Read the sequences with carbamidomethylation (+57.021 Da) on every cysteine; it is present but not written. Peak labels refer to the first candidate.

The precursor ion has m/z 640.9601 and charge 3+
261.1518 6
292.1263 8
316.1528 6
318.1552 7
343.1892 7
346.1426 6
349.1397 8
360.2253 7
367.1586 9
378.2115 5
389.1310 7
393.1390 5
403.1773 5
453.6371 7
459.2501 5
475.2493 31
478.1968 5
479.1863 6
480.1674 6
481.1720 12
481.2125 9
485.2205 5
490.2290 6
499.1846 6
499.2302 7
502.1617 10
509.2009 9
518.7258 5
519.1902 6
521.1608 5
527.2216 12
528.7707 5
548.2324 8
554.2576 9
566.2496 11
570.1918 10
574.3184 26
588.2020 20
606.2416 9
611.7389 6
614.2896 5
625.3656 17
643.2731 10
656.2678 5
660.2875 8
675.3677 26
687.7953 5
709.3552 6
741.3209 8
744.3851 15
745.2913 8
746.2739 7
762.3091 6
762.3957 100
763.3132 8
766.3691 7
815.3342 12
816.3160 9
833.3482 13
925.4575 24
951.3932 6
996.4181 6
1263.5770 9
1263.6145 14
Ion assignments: {"y2": 261.1518, "int TVD": 316.1528, "y3": 360.2253, "y4": 475.2493, "b4-NH3": 502.1617, "b4": 519.1902, "y5": 574.3184, "b5-H2O": 588.2020, "y6": 675.3677, "y7-H2O": 744.3851, "b7-NH3": 745.2913, "b7": 762.3091, "y7": 762.3957, "b8-H2O": 815.3342, "b8-NH3": 816.3160, "b8": 833.3482, "y8": 925.4575, "b9": 996.4181}
Suggested sequence: QETCSVGAYYSTVDVNK
Assignment confidence: 0.99
Modified residues: only the fixed ones | Elemental formula: C81H125N21O31S | Theoretical neutral mass: 1919.8571 Da | Precursor mass error: +0.7 ppm | Matched intensity: 49% | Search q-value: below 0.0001 | Order not fixed by the main ion series: Q1-C4, S5-G7, N16-K17

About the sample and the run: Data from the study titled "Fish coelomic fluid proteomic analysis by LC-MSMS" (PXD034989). Digestion: trypsin. Acquired on timsTOF Pro.